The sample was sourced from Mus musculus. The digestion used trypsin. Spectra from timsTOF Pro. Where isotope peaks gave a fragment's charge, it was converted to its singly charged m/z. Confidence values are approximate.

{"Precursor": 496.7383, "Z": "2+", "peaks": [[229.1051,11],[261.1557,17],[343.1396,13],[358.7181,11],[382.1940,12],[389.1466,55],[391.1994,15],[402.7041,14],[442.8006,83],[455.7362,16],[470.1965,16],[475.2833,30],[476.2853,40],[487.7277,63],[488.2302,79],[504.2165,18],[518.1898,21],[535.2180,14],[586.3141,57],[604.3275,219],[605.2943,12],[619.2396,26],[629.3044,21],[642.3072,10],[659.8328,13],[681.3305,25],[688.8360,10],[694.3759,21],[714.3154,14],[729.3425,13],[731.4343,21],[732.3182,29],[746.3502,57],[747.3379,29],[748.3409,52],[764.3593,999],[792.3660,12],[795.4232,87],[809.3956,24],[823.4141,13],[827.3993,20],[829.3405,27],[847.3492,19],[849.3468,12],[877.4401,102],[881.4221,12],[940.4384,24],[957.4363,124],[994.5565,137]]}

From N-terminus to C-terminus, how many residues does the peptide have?
A total of 7 residues.

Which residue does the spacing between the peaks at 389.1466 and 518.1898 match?
The peaks are 129.0432 apart, matching glutamate (E) with residue mass 129.0426.

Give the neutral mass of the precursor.
M = (m/z − 1.00728) × 2 = 991.462 Da.

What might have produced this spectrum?
DLC(cam)EK(hib)NK
How sure: 90%

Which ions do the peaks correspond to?
261.1557	y2
389.1466	b3
475.2833	y3
487.7277	parent-18(2+)
488.2302	parent-17(2+)
518.1898	b4
586.3141	y4-18
604.3275	y4
714.3154	b5-18
732.3182	b5
746.3502	y5-18
747.3379	y5-17
764.3593	y5
829.3405	b6-17
877.4401	y6

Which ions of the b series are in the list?
b3, b4 and b5.

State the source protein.
Calbindin (Calb1, P12658), residues 217 to 223.

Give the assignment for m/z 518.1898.
The peak at m/z 518.1898 belongs to b4, i.e. the first 4 residues (DLCE), charge 1+.